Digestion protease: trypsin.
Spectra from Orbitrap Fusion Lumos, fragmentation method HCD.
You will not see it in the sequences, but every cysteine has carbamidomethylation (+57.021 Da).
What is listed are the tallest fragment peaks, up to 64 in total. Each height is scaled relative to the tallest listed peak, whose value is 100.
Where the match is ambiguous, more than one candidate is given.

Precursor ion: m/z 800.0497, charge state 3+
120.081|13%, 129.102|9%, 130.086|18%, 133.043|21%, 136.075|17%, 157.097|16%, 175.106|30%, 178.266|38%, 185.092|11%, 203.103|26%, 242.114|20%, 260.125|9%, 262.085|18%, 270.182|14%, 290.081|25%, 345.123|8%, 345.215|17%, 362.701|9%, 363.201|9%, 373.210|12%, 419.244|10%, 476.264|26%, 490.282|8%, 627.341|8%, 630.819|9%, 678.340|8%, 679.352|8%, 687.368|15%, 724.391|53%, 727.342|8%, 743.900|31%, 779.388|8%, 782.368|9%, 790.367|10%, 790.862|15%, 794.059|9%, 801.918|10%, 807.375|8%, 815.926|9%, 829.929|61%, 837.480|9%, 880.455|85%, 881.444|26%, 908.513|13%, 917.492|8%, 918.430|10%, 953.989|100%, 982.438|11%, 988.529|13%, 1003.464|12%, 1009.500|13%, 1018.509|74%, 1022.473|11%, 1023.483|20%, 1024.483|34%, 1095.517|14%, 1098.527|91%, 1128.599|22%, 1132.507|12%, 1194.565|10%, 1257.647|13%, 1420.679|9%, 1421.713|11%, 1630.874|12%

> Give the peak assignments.
y17++ (953.989) | y19++ (1098.527) | y16++ (880.455) | y18++ (1018.509) | y15++ (829.929) | y13++ (743.900) | a2+ (175.106) | y4+ (476.264) | b2+ (203.103) | CE internal (290.081) | imm C(cam) (133.043) | TC internal (262.085) | y12++ (687.368) | y18-H2O++ (1009.500) | imm F (120.081) | b2-H2O+ (185.092) | y11++ (630.819) | precursor-H2O+++ (794.059) | b3-H2O+ (345.123) | y7+ (807.375)

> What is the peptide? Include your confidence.
1) TTCEFTGDILRTPVSEDMLGR [99%]

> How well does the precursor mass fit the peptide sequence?
Calculated m/z 800.0508 implies an error of -1.3 ppm.

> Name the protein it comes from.
V-type proton ATPase subunit B, kidney isoform (Atp6v1b1, Q91YH6), residues 104 to 124.

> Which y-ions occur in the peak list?
y4, y7, y11, y12, y13, y15, y16, y17, y18 and y19.